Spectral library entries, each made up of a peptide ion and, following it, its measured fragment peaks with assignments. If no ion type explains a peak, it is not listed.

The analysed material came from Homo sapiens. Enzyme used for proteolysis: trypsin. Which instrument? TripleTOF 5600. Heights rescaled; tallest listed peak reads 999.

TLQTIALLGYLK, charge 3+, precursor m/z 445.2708
86.094;280 = imm L/I
147.111;35 = y1
187.140;125 = a2
215.138;62 = b2
230.113;44 = int. QT
260.194;141 = y2
297.178;88 = y5^2
343.201;80 = b3
423.249;63 = y3
426.236;174 = b4-18
480.279;999 = y4
539.325;71 = b5-18
540.313;71 = b5-17
551.342;53 = y10-18^2
557.319;91 = b5
593.372;701 = y5
610.341;179 = b6-18
628.359;233 = b6
706.450;285 = y6
723.437;160 = b7-18
741.438;82 = b7
777.480;231 = y7
890.581;18 = y8
Estimated probability: 99%

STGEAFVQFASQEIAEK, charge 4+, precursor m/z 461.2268
84.043;313 = imm E-18
84.081;197 = imm K-17
86.094;478 = imm L/I
120.080;717 = imm F
147.109;410 = y1
187.068;197 = int. GE
219.114;313 = int. AF
258.105;509 = int. QE
258.148;236 = y2-18
276.155;374 = y2
347.186;999 = y3
405.171;196 = int. GEAF
428.180;357 = b5-18
446.180;435 = b5
567.274;196 = y10-17^2
575.242;599 = b6-18
589.316;396 = y5
593.264;596 = b6
674.321;246 = b7-18
692.314;353 = b7
717.369;236 = y6
787.376;196 = y7-17
802.370;236 = b8-18
804.399;431 = y7
820.387;393 = b8
857.452;295 = y8-18
875.464;247 = y8
1022.516;363 = y9
Estimated probability: 99%